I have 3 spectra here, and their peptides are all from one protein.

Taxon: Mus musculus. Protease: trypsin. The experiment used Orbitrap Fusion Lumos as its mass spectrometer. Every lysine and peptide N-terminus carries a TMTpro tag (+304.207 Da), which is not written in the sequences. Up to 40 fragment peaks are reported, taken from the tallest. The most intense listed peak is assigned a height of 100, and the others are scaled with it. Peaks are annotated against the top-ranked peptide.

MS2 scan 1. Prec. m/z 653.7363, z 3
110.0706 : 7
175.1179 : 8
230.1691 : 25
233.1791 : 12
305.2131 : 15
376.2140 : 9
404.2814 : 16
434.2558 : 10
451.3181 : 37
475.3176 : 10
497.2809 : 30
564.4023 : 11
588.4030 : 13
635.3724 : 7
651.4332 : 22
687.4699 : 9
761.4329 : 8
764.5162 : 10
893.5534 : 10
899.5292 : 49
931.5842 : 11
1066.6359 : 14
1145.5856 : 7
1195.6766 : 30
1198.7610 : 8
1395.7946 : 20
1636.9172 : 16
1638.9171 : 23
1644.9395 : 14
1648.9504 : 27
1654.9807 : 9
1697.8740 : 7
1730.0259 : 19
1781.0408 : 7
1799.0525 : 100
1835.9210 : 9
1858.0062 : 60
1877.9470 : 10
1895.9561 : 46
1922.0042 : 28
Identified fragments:
mz,ion
305.2131,whole tag
434.2558,b1
451.3181,y1
564.4023,y2
651.4332,y3
764.5162,y4
893.5534,y5
1066.6359,b4
1195.6766,b5
1395.7946,b7
Match: EKAEELSLK, 99%

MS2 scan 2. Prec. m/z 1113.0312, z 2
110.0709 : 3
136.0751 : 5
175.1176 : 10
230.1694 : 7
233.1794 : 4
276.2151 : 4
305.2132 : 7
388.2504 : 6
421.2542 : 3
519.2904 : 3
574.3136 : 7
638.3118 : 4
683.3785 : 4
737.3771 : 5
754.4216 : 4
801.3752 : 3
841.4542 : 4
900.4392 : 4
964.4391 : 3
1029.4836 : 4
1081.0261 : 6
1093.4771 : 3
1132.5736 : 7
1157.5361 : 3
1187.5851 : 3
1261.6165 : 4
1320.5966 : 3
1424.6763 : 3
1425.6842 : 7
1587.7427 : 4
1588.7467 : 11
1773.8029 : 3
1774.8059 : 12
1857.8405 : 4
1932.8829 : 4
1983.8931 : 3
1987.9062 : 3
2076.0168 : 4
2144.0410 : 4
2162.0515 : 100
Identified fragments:
mz,ion
136.0751,Y immonium
175.1176,y1
305.2132,whole tag
421.2542,y3
574.3136,b3-CH4SO
638.3118,b3
683.3785,y5
737.3771,b4-CH4SO
754.4216,y6
801.3752,b4
841.4542,y7
900.4392,b5-CH4SO
964.4391,b5
1029.4836,b6-CH4SO
1081.0261,precursor-CH4SO^2
1093.4771,b6
1132.5736,y9
1157.5361,b7-CH4SO
1261.6165,y10
1320.5966,b8-CH4SO
1424.6763,y11
1587.7427,y12
1773.8029,y14
Match: M(+15.99)GEYYEQYSAYVFVR, 99%

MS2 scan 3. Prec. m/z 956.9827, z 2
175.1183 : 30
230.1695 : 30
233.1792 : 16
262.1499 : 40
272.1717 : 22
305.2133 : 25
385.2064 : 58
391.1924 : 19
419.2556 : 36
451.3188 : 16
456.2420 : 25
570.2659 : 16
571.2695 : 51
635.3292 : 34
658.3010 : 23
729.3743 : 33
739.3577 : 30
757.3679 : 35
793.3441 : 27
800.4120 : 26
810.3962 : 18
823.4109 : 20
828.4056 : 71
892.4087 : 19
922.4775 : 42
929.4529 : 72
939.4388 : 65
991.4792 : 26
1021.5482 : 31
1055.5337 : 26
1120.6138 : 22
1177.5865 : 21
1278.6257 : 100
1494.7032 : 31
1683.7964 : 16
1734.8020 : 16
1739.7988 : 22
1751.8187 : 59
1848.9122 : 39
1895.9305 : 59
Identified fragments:
mz,ion
175.1183,y1
262.1499,y2
305.2133,whole tag
391.1924,y3
419.2556,b1
635.3292,b3
793.3441,y6
823.4109,b5
892.4087,y7
922.4775,b6
991.4792,y8
1021.5482,b7
1120.6138,b8
1177.5865,y10
1278.6257,y11
1494.7032,y13
Match: NTDTSVVVSWEESR, 99%

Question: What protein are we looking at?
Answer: Myomesin-1 (Myom1, Q62234).